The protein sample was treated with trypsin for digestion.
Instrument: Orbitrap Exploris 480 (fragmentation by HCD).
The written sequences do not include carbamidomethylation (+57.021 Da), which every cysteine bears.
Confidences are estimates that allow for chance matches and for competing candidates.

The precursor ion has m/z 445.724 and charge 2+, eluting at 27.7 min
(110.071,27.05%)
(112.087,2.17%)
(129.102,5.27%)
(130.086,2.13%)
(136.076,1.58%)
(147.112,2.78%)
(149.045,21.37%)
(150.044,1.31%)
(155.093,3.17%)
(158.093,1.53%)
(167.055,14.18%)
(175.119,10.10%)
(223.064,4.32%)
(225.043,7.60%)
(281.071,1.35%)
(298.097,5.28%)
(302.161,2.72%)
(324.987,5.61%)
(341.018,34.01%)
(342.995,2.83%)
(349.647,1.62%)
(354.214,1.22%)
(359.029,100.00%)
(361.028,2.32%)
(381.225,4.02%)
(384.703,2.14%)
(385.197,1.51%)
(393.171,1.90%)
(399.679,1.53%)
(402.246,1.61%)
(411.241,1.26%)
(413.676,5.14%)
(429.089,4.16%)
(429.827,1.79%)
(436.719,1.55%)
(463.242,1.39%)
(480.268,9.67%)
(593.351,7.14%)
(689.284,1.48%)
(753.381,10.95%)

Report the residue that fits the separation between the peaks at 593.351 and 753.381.
The separation is 160.030, consistent with cysteine (C) with carbamidomethylation at residue mass 160.031.

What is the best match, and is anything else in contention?
1. HCLPAHR [0.98]

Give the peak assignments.
- 110.07: H immonium
- 753.38: y6+
- 175.12: y1+
- 480.27: y4+
- 593.35: y5+
- 298.10: b2+
- 112.09: R-NH3 immonium
- 393.17: b3-H2O+
- 436.72: precursor-H2O++
- 158.09: y1-NH3+
- 463.24: y4-NH3+

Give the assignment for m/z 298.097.
m/z 298.097 represents b2+, namely the first 2 residues (HC), charge 1+.